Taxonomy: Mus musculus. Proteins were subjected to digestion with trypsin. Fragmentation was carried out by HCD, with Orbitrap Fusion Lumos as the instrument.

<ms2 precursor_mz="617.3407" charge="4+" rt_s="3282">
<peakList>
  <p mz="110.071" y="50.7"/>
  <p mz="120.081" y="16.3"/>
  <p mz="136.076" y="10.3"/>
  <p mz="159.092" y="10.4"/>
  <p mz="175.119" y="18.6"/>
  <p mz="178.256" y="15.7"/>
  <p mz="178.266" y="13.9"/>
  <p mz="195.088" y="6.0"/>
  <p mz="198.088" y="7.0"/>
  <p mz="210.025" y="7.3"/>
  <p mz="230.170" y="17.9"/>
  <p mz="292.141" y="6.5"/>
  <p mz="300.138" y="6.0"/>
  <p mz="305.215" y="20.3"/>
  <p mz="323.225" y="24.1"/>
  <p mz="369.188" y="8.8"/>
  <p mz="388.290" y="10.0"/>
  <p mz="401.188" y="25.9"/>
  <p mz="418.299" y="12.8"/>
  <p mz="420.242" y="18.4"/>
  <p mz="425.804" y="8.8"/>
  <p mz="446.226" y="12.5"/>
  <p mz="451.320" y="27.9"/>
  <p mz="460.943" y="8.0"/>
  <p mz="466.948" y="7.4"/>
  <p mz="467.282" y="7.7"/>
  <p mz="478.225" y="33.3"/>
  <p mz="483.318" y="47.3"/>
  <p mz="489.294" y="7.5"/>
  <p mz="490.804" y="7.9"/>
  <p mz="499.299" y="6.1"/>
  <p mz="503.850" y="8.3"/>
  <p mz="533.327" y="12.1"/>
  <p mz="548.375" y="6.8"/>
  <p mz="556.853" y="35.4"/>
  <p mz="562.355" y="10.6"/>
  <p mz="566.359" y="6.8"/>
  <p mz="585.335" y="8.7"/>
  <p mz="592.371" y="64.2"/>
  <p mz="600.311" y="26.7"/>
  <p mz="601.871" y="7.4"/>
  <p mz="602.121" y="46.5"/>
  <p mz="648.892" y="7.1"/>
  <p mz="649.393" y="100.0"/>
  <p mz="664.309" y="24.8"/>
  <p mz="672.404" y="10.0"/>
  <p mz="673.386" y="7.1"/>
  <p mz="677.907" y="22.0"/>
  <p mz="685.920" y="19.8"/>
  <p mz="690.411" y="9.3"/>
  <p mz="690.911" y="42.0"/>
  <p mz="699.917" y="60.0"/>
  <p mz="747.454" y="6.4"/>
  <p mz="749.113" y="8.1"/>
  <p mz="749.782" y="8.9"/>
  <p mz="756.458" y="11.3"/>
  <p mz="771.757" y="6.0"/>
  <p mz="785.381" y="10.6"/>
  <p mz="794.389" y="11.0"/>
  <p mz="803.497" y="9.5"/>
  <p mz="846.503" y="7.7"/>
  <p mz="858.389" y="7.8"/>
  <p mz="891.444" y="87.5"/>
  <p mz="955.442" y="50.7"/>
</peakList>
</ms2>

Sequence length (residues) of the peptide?
Peptide length = 17 residues.

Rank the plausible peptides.
1. [TMTpro]-IK[TMTpro]DFANTIPGHGGIM[Oxidation]DR (99%)

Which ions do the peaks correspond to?
| m/z | ion |
|---|---|
| 175.12 | y1 |
| 664.31 | y6 |
| 401.19 | y7(2+) |
| 858.39 | y8 |
| 955.44 | y9 |
| 478.23 | y9(2+) |
| 418.30 | b1 |
| 425.80 | b2(2+) |
| 483.32 | b3(2+) |
| 556.85 | b4(2+) |
| 592.37 | b5(2+) |
| 649.39 | b6(2+) |
| 699.92 | b7(2+) |
| 756.46 | b8(2+) |
| 600.31 | y6-CH4SO |
| 369.19 | y7-CH4SO(2+) |
| 794.39 | y8-CH4SO |
| 891.44 | y9-CH4SO |
| 446.23 | y9-CH4SO(2+) |
| 690.91 | b7-H2O(2+) |
| 747.45 | b8-H2O(2+) |
| 195.09 | int. GH |
| 292.14 | int. PGH |
| 110.07 | H immonium |
| 120.08 | F immonium |
| 305.22 | cleaved tag |

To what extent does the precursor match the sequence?
Referenced to the computed m/z of 617.3409, the error is -0.4 ppm.

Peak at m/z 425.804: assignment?
Identity of m/z 425.804: b2(2+) - the first 2 residues (IK), charge 2+.

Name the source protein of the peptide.
Phosphatidate cytidylyltransferase 1 (Cds1, P98191), residues 383 to 399; number of other genes with the same peptide: 1.

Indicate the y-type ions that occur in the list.
y1, y6, y7, y8 and y9.